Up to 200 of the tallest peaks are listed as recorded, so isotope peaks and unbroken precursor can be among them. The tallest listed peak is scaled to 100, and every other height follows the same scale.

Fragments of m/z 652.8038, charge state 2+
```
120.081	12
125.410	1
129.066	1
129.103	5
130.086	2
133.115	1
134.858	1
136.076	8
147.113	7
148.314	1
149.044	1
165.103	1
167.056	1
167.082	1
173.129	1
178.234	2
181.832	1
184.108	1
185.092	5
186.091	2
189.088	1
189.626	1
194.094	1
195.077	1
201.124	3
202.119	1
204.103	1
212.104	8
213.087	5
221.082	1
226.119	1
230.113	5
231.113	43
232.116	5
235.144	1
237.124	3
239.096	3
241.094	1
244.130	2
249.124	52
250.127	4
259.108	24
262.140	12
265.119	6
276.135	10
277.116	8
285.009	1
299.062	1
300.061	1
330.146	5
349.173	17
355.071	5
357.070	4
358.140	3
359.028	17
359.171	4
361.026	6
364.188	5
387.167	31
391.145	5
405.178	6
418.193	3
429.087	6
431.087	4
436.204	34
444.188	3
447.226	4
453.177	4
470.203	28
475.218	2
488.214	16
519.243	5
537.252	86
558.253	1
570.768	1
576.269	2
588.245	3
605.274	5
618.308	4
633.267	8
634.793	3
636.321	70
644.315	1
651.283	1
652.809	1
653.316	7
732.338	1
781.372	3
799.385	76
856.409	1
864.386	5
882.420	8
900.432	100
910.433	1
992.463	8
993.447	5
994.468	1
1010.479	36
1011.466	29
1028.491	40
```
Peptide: EFQTYVTSSDK [99%]
Modifications: none
Theoretical neutral mass: 1303.5932 Da
Mass error: -0.1 ppm
Bonds covered: 9 of 10
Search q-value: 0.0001
Protein: AP-3 complex subunit beta (LOC113493788, A0A7E5VH10)
Residues: 401-411
Protein's organism: Trichoplusia ni
Neutral mass: 1303.593 Da
Fragment ions:
120.081 imm F
129.103 y(1)-H2O
130.086 y(1)-NH3
136.076 imm Y
147.113 y(1)
173.129 int(VT-CO)
189.088 int(TS)
201.124 int(VT)
202.119 int(QT-CO)
212.104 int(QT-H2O)
230.113 int(QT)
237.124 int(TY-CO)
244.130 y(2)-H2O
249.124 a(2)
250.127 a(2) iso1
259.108 b(2)-H2O
262.140 y(2)
265.119 int(TY)
276.135 int(FQ)
277.116 b(2)
349.173 y(3)
364.188 int(TYV)
387.167 b(3)-H2O
391.145 int(TSSD)
405.178 b(3)
418.193 y(4)-H2O
436.204 y(4)
488.214 b(4)-H2O
519.243 y(5)-H2O
537.252 y(5)
618.308 y(6)-H2O
636.321 y(6)
652.809 precursor^2
781.372 y(7)-H2O
799.385 y(7)
882.420 y(8)-H2O
900.432 y(8)
1010.479 y(9)-H2O
1011.466 y(9)-NH3
1028.491 y(9)

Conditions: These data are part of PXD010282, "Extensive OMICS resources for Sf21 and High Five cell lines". Species listed for the study: Spodoptera frugiperda and Trichoplusia ni. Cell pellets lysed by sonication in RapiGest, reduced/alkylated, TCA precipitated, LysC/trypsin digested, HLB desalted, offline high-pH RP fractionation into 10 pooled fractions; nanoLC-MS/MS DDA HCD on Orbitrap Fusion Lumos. Recorded for this sample: strain: High Five; material: cells; extract: tryptic peptides, high pH reversed-phase prefractionated; method: MaxQuant Andromeda peak list, HCD FTMS. Enzyme: trypsin. Fragment peaks have been charge-reduced to 1+ wherever their charge could be determined.